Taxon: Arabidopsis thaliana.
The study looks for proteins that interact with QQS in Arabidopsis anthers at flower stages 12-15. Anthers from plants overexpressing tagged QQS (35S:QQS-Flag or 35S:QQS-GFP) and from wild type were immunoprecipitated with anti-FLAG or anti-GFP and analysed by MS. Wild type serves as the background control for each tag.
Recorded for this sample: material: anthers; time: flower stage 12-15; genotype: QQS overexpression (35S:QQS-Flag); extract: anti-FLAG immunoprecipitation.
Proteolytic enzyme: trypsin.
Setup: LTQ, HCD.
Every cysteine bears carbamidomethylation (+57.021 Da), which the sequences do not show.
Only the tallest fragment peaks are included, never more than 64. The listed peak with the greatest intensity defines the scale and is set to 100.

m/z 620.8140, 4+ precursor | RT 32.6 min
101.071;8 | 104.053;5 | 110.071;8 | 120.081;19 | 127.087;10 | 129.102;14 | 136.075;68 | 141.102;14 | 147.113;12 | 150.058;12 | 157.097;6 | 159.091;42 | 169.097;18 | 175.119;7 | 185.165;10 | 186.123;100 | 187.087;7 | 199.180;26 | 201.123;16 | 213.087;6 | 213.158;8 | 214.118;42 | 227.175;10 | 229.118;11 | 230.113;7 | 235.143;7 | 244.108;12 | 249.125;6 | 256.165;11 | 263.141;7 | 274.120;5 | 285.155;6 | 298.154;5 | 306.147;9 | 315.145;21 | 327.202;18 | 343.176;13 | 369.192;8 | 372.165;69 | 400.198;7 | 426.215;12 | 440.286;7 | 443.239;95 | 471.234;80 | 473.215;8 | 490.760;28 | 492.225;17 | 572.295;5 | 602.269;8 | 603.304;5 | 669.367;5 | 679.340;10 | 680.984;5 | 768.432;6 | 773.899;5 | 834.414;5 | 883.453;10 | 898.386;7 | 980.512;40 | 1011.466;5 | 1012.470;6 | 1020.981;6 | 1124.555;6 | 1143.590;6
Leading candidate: NVIIWGNHSSTQYPDVNHATVK, fairly confident, 90%
Monoisotopic mass: 2479.2244 Da
Mass error: +1.0 ppm
Order not shown by the fragments: N1-V2, W5-Q12, N17-V21
Peak labels:
101.071;8 (immonium Q) | 104.053;5 (none) | 110.071;8 (immonium H) | 120.081;19 (none) | 127.087;10 (none) | 129.102;14 (y1-H2O) | 136.075;68 (immonium Y) | 141.102;14 (none) | 147.113;12 (y1) | 150.058;12 (none) | 157.097;6 (none) | 159.091;42 (immonium W) | 169.097;18 (none) | 175.119;7 (none) | 185.165;10 (none) | 186.123;100 (a2) | 187.087;7 (none) | 199.180;26 (none) | 201.123;16 (y4-NH3++) | 213.087;6 (none) | 213.158;8 (none) | 214.118;42 (b2) | 227.175;10 (none) | 229.118;11 (none) | 230.113;7 (none) | 235.143;7 (none) | 244.108;12 (none) | 249.125;6 (none) | 256.165;11 (none) | 263.141;7 (none) | 274.120;5 (none) | 285.155;6 (none) | 298.154;5 (none) | 306.147;9 (none) | 315.145;21 (none) | 327.202;18 (b3) | 343.176;13 (none) | 369.192;8 (none) | 372.165;69 (none) | 400.198;7 (none) | 426.215;12 (none) | 440.286;7 (b4) | 443.239;95 (none) | 471.234;80 (internal IWGN) | 473.215;8 (none) | 490.760;28 (y9++) | 492.225;17 (none) | 572.295;5 (y10++) | 602.269;8 (none) | 603.304;5 (none) | 669.367;5 (y6) | 679.340;10 (none) | 680.984;5 (y18+++) | 768.432;6 (y7) | 773.899;5 (none) | 834.414;5 (none) | 883.453;10 (y8) | 898.386;7 (none) | 980.512;40 (y9) | 1011.466;5 (none) | 1012.470;6 (y18-NH3++) | 1020.981;6 (y18++) | 1124.555;6 (none) | 1143.590;6 (y10)